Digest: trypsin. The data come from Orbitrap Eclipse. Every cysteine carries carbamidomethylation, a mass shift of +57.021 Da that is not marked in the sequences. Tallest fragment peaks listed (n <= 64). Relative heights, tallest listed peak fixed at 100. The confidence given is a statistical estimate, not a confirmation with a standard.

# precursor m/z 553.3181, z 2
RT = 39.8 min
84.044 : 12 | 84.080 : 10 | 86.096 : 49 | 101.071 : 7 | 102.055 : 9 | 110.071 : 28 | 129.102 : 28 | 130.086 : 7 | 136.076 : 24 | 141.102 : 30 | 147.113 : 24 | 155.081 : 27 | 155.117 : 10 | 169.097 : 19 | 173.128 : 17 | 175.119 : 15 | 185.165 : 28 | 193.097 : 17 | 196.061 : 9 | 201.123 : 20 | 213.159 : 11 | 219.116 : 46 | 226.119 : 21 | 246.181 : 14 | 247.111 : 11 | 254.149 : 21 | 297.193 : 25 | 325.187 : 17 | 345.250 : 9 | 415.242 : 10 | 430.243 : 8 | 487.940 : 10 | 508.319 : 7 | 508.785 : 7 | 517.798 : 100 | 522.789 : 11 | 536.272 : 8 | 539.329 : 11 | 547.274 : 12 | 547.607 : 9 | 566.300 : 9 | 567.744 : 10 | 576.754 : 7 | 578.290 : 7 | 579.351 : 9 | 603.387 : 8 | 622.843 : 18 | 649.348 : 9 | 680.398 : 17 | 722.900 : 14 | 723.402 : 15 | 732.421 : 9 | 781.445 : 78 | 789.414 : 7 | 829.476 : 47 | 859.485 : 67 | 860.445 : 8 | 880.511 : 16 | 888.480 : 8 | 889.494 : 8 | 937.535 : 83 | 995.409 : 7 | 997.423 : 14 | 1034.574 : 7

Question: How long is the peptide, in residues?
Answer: Peptide length = 11 residues.

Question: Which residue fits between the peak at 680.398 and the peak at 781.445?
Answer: The residue matching the gap of 101.047 is threonine (T), residue mass 101.048.

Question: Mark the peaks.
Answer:
mz,ion
147.113,y1 +K
246.181,y2 +V
345.250,y3 +V
579.351,y5 +AY
680.398,y6 +T
781.445,y7 +T
880.511,y8 +V
937.535,y9 +G
517.798,y10(2+) +P
169.097,b2 +AP
226.119,b3 +G
325.187,b4 +V
860.445,b9
129.102,y1-H2O
130.086,y1-NH3
141.102,a2
297.193,a4
155.081,int(PG)
173.128,int(VT-CO)
201.123,int(VT)
254.149,int(PGV)
84.080,K-NH3 immonium
136.076,Y immonium

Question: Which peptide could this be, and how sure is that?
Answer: APGVTTAYVVK (prob. 99%)

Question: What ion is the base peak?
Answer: Identity of m/z 517.798: y10(2+) - the last 10 residues (PGVTTAYVVK), charge 2+.

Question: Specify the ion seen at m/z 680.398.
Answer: The peak at m/z 680.398 is the ion y6, which here means the last 6 residues (TAYVVK), charge 1+.